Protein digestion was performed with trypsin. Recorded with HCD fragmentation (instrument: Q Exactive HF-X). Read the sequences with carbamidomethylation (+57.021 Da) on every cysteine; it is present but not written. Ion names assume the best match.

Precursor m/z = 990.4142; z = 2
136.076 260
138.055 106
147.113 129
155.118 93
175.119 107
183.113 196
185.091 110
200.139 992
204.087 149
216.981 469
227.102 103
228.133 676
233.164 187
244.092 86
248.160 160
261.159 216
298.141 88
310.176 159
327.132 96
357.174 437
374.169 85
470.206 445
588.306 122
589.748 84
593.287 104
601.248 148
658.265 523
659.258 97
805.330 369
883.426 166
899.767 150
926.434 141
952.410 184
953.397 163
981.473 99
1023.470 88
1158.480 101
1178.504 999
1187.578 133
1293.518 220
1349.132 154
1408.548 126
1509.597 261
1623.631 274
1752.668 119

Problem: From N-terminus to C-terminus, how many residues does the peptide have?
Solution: Residues: 16.

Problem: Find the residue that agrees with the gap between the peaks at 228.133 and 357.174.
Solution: Taking the difference yields 129.041, in agreement with glutamate (E), residue mass 129.043.

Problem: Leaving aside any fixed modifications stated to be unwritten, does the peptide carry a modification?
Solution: No, none.

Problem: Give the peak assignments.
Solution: y1 +K at 147.113, y2 +Y at 310.176, y3 +C at 470.206, y4 +M at 601.248, y5 +G at 658.265, y6 +F at 805.330, y7 +F at 952.410, y9 +PE at 1178.504, y9 2+ at 589.748, y10 +D at 1293.518, y11 +D at 1408.548, y12 +T at 1509.597, y13 +N at 1623.631, y14 +E at 1752.668, b2 +NL at 228.133, b3 +E at 357.174, b10-NH3 at 1158.480, a2 at 200.139, int PE at 227.102, int EN at 244.092, int PEF at 374.169, imm Y at 136.076

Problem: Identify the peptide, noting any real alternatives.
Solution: NLENTDDPEFFGMCYK
ID confidence: 99%
Alternative assignments: n/a

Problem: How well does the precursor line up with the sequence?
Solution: Referenced to the computed m/z of 990.4111, the error is +3.1 ppm.